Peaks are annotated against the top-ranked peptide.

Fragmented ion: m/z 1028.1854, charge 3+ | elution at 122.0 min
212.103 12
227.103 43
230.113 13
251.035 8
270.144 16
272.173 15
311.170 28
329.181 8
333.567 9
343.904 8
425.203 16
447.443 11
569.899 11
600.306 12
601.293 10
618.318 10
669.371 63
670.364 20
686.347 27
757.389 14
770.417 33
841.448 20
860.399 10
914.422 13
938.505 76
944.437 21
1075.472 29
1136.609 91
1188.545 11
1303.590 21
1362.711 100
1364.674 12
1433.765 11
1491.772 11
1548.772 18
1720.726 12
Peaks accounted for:
m/z 272.173: y2
m/z 669.371: y7
m/z 770.417: y8
m/z 841.448: y9
m/z 938.505: y10
m/z 1136.609: y12
m/z 1362.711: y14
m/z 1433.765: y15
m/z 1548.772: y16
m/z 230.113: b2
m/z 618.318: b6
m/z 212.103: b2-H2O
m/z 600.306: b6-H2O
m/z 601.293: b6-NH3
m/z 860.399: b9-NH3
m/z 227.103: int(PE)
m/z 270.144: int(TPA)
m/z 311.170: int(PVN)
m/z 425.203: int(PEPT)
Best candidate: TQTSTVTASSPVNIFDAPEPTPATPASAAPR
Posterior probability: 0.90
Close rivals: n/a
Mods: none | Theoretical neutral mass: 3081.5255 Da | Matched intensity: 71% | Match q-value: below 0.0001 | Protein match: Uncharacterized protein (LtaPh_1310700, A0A640KGW1) | Location: 495-525 | Organism: Leishmania tarentolae | Precursor neutral mass: 3081.534 Da | Order taken from the database: T1-Q2, T3-V6, T7-F15, P18-E19, P20-T21, P25-A29, P30-R31

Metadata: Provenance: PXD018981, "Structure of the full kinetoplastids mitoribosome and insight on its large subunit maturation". Species in the dataset: Leishmania tarentolae and Trypanosoma cruzi cruzi. The digestion used trypsin. The fragmentation method was HCD, and the measurements were made on Q Exactive.